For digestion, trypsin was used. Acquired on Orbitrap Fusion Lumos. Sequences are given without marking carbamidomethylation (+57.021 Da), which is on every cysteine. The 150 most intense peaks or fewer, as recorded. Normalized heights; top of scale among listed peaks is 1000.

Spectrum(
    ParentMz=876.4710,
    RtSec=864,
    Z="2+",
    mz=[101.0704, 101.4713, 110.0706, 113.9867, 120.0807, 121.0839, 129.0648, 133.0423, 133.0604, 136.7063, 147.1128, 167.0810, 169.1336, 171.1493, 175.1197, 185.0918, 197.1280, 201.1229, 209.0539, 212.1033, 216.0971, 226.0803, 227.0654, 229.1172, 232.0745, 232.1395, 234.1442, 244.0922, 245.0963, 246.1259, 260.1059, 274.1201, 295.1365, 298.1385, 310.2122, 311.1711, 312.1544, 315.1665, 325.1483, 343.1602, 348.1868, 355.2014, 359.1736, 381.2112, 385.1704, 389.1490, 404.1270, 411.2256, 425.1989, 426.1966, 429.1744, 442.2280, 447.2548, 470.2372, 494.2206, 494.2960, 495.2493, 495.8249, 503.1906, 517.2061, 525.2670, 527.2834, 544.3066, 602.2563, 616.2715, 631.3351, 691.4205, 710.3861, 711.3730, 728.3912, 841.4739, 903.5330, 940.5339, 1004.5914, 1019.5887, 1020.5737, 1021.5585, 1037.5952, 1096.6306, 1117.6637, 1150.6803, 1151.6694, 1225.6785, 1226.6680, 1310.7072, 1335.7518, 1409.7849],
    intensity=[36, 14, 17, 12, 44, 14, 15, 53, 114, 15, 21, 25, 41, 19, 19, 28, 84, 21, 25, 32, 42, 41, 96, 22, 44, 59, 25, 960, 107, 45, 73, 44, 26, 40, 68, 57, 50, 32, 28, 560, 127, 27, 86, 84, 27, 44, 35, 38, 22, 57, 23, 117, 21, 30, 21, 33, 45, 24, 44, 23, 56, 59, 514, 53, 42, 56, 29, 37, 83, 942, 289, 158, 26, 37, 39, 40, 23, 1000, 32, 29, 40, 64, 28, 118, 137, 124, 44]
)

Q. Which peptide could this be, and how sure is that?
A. DQVVCLPVLPSPVNSK (confidence 0.99)

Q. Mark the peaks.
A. 147.1128 y1; 234.1442 y2; 348.1868 y3; 447.2548 y4; 544.3066 y5; 631.3351 y6; 728.3912 y7; 841.4739 y8; 1037.5952 y10; 1150.6803 y11; 1310.7072 y12; 1409.7849 y13; 244.0922 b2; 343.1602 b3; 442.2280 b4; 602.2563 b5; 527.2834 y5-NH3; 710.3861 y7-H2O; 1019.5887 y10-H2O; 1020.5737 y10-NH3; 226.0803 b2-H2O; 227.0654 b2-NH3; 325.1483 b3-H2O; 425.1989 b4-NH3; 216.0971 a2; 315.1665 a3; 167.0810 PS-H2O internal; 169.1336 PV-CO internal; 185.0918 PS internal; 197.1280 PV internal; 246.1259 CL-CO internal; 260.1059 VC internal; 274.1201 CL internal; 310.2122 LPV internal; 311.1711 PVN internal; 359.1736 VVC internal; 381.2112 PSPV internal; 494.2960 PVLPS internal; 101.0704 imm(Q); 133.0423 imm(C(cam)); 245.0963 b2 isotope

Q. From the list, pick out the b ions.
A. b2, b3, b4 and b5.

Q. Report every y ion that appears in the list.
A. y1, y2, y3, y4, y5, y6, y7, y8, y10, y11, y12 and y13.

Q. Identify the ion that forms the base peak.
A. At m/z 1037.5952: y10, corresponding to the last 10 residues (PVLPSPVNSK), charge 1+.

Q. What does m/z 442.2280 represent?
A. You are looking at b4 at m/z 442.2280, which corresponds to the first 4 residues (DQVV), charge 1+.